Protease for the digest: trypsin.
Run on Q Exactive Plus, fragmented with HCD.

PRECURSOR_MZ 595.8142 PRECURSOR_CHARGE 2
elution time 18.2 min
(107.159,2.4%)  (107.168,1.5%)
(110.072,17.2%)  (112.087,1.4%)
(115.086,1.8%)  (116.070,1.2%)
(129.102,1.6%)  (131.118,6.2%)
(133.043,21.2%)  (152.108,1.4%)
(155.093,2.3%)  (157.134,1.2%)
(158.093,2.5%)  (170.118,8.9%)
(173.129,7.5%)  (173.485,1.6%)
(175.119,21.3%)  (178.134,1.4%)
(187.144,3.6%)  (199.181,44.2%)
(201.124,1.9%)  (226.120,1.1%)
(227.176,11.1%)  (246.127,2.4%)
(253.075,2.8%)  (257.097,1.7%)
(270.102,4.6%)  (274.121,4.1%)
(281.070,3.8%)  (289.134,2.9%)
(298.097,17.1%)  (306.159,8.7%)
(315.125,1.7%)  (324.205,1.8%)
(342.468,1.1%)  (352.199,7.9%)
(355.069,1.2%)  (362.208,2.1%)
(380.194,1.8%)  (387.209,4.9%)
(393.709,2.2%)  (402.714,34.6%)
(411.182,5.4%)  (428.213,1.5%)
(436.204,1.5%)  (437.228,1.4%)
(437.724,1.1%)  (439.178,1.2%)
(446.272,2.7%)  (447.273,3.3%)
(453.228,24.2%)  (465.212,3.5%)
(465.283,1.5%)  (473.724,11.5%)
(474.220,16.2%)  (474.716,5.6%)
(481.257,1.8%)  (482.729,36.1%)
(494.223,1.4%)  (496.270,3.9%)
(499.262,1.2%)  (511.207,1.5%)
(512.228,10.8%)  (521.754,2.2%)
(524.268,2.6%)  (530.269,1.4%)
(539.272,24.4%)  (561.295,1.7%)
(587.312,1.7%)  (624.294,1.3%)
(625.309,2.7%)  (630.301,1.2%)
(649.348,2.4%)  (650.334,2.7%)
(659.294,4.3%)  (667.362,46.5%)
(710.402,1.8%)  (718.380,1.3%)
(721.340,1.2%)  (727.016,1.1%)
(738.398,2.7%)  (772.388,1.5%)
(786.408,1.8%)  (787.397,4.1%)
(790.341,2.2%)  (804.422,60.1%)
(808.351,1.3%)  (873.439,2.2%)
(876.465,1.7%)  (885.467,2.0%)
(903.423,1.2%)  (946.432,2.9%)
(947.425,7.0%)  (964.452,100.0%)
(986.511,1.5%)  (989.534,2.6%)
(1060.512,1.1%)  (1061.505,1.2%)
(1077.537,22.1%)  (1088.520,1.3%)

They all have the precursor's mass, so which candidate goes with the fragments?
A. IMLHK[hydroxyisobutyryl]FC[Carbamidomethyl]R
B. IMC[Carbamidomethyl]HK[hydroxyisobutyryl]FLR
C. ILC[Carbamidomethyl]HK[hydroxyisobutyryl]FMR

C fits best. Compare the matched b and y ions: 3 for A, 4 for B and 15 for C.

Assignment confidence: strong, 90%
Labelled peaks: 110.072 imm H, 112.087 imm R-17, 133.043 imm C(cam), 158.093 y1-17, 175.119 y1, 199.181 a2, 227.176 b2, 246.127 int(LC[Carbamidomethyl]-28), 270.102 int(C[Carbamidomethyl]H-28), 274.121 int(LC[Carbamidomethyl]), 289.134 y2-17, 298.097 int(C[Carbamidomethyl]H), 306.159 y2, 324.205 int(HK[hydroxyisobutyryl]-28), 352.199 int(HK[hydroxyisobutyryl]), 362.208 int(K[hydroxyisobutyryl]F), 387.209 b3, 402.714 y5^2, 411.182 int(LC[Carbamidomethyl]H), 436.204 y3-17, 453.228 y3, 474.220 y6-17^2, 482.729 y6^2, 496.270 a4, 512.228 int(C[Carbamidomethyl]HK[hydroxyisobutyryl]), 524.268 b4, 539.272 y7^2, 649.348 y4-18, 650.334 y4-17, 667.362 y4, 710.402 a5, 738.398 b5, 787.397 y5-17, 804.422 y5, 885.467 b6, 947.425 y6-17, 964.452 y6, 1060.512 y7-17, 1077.537 y7